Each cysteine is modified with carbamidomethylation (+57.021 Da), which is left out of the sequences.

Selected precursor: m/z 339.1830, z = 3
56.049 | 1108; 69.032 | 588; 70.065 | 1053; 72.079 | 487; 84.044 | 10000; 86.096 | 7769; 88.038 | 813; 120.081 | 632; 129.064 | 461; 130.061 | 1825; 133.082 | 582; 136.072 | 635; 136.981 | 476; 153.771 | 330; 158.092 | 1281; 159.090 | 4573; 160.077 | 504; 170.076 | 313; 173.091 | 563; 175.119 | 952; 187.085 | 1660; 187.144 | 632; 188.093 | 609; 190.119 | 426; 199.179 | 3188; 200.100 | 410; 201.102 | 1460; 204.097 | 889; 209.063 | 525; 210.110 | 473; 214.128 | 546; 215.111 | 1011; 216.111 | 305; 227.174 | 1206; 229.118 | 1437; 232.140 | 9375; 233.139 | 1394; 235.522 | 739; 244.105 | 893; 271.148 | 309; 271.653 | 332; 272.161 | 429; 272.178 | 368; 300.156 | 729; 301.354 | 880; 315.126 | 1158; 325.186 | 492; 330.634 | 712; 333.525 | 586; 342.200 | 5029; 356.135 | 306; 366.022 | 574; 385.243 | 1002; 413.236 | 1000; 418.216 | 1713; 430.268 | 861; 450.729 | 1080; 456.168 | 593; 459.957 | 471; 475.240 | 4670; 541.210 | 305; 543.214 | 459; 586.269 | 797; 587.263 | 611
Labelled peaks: y1 (175.119), y2 (232.140), y3 (418.216), y4 (475.240), b2 (227.174), b3 (342.200), b4 (413.236), y1-NH3 (158.092), y2-H2O (214.128), y2-NH3 (215.111), y3-NH3(2+) (201.102), y5-NH3 (586.269), a2 (199.179), a4 (385.243), int. AQ (200.100), int. GW-CO (216.111), int. ID (229.118), int. GW (244.105), int. IDA (300.156), int. DAQ (315.126), immonium Q-NH3 (84.044), immonium L/I (86.096), immonium D (88.038), immonium W (159.090)
What it could be:
1. IIDAQGWGR	99%
Modifications: none; Theoretical neutral mass: 1014.5247 Da; Precursor error: +2.4 ppm; Matched intensity: 70%; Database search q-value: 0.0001; Observed mass: 1014.527 Da

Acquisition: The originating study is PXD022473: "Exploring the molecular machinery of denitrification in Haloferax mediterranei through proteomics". Organism of origin: Haloferax mediterranei ATCC 33500. Membrane pellet solubilised with Triton X-100, enriched by DEAE-Sepharose then Q-Sepharose; TCA precipitation, reduction, alkylation, trypsin in-solution digestion, C18 desalting; Agilent 1290 LC with AdvanceBio peptide mapping column, 6550 QTOF, positive ESI, Auto MS/MS top 20. Sample conditions: strain: R-4 (ATCC 33500); material: membrane fraction (detergent micelles); genotype: wild type; treatment: anaerobic with 50 mM nitrate (denitrifying); time: 6 days anaerobic incubation; medium: 20% salt water with 0.5% yeast extract; extract: Triton X-100 solubilised membrane proteins; method: reversed-phase peptide LC, positive ESI QTOF, Auto MS/MS. The proteins were cleaved with trypsin. Fragmentation = CID.